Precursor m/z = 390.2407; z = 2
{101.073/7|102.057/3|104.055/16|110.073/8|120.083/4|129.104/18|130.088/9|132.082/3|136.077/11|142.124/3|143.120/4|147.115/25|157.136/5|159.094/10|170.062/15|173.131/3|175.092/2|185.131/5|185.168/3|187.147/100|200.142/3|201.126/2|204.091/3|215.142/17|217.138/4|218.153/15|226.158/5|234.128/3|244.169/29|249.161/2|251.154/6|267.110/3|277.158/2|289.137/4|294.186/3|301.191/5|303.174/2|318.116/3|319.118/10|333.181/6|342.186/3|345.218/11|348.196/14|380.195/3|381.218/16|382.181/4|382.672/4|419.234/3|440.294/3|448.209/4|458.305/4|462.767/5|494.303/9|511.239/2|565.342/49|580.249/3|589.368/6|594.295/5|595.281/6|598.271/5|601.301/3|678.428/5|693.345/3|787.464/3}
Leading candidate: TLALYAK (0.99)
PTMs: none
Theoretical neutral mass: 778.4589 Da
Error: +10.2 ppm
Bonds covered: 6 of 6
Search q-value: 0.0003
Precursor neutral mass: 778.467 Da
Peak identities:
* 129.104 = y1-H2O
* 130.088 = y1-NH3
* 136.077 = Y immonium
* 147.115 = y1
* 157.136 = LA-CO internal
* 185.131 = LA internal
* 187.147 = a2
* 200.142 = y2-H2O
* 201.126 = y2-NH3
* 215.142 = b2
* 218.153 = y2
* 249.161 = LY-CO internal
* 277.158 = LY internal
* 348.196 = ALY internal
* 381.218 = y3
* 419.234 = ALYA internal
* 494.303 = y4
* 565.342 = y5
* 678.428 = y6

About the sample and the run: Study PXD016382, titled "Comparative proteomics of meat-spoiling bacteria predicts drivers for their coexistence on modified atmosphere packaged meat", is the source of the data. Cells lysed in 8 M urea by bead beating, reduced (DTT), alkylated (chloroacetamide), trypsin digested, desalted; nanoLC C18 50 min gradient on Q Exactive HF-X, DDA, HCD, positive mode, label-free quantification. Recorded for this sample: material: bacterial cells; medium: meat simulation medium; time: exponential growth phase. Proteolysis was carried out with trypsin. Instrument: Q Exactive HF-X; fragmentation: HCD.